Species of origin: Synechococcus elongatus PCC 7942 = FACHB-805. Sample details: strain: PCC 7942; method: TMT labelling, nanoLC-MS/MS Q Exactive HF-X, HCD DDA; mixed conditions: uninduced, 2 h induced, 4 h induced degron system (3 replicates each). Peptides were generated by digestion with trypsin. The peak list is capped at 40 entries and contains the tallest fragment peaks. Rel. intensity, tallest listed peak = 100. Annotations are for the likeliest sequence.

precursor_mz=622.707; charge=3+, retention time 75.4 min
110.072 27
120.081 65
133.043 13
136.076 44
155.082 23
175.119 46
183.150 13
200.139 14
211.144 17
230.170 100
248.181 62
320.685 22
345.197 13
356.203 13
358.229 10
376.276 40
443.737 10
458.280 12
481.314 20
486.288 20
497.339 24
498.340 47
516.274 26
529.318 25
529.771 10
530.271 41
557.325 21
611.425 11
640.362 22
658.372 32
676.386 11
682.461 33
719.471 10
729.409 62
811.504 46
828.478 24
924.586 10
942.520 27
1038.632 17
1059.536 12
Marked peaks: 175.119 y(1)+ | 183.150 internal IP-CO | 211.144 internal IP | 230.170 cleaved tag | 358.229 b(1)+ | 481.314 y(4)-NH3+ | 486.288 b(2)+ | 498.340 y(4)+ | 557.325 b(3)+ | 611.425 y(5)+ | 640.362 b(4)-H2O+ | 658.372 b(4)+ | 682.461 y(6)+ | 729.409 b(5)+ | 811.504 y(7)+ | 828.478 b(6)+ | 924.586 y(8)+ | 942.520 b(7)+ | 1038.632 y(9)+
Match: [+229.1629]-QQATAVNIEAIPLLR, probability 99%
Modified residues: a TMT 6/10/11-plex tag on the N-terminus
Calculated monoisotopic mass: 1865.0937 Da
Explained intensity: 53%
Bond coverage: 12 of 14
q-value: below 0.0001
Observed mass: 1865.099 Da
Residues whose order the peaks leave open: P12-L14